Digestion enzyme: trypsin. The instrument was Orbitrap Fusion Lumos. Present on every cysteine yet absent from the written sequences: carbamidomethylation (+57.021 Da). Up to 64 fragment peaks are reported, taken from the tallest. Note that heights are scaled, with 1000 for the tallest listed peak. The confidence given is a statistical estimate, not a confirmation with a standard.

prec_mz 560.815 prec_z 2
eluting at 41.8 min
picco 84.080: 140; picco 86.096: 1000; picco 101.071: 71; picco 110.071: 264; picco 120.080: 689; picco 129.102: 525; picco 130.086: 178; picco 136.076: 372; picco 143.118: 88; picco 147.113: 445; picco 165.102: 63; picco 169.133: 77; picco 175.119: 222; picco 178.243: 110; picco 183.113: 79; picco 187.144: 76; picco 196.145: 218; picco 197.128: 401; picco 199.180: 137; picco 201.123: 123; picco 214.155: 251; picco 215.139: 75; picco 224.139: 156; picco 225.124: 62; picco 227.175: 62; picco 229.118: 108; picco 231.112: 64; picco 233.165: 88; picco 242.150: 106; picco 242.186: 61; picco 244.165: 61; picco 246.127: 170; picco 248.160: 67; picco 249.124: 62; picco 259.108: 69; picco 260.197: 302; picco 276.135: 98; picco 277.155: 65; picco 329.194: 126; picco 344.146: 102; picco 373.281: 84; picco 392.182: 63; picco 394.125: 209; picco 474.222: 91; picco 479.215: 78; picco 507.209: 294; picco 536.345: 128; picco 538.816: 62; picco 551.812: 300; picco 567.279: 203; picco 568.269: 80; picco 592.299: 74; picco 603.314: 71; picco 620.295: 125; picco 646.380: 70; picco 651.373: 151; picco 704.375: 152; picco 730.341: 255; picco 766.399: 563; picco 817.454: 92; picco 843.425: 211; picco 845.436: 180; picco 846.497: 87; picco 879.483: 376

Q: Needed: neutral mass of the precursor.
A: 1119.615 Da; that is (m/z − 1.00728) times 2.

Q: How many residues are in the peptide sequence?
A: Residues: 9.

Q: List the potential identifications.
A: QLIDDYIIK
ID confidence: 99%
Competing matches: -

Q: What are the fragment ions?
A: [(84.080, "imm. K-17"), (86.096, "imm. L/I"), (101.071, "a1"), (129.102, "y1-18"), (130.086, "y1-17"), (136.076, "imm. Y"), (147.113, "y1"), (199.180, "internal LI-28"), (201.123, "internal ID-28"), (214.155, "a2"), (224.139, "b2-18"), (225.124, "b2-17"), (227.175, "internal LI"), (229.118, "internal ID"), (242.150, "b2"), (242.186, "y2-18"), (260.197, "y2"), (277.155, "internal YI"), (344.146, "internal IDD"), (373.281, "y3"), (392.182, "internal DYI"), (394.125, "internal DDY"), (507.209, "internal IDDY"), (536.345, "y4"), (551.812, "precursor-18(2+)"), (567.279, "b5-18"), (651.373, "y5"), (730.341, "b6-18"), (766.399, "y6"), (843.425, "b7-18"), (879.483, "y7")]

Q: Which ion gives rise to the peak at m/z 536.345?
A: m/z 536.345 is y4: the last 4 residues (YIIK), charge 1+.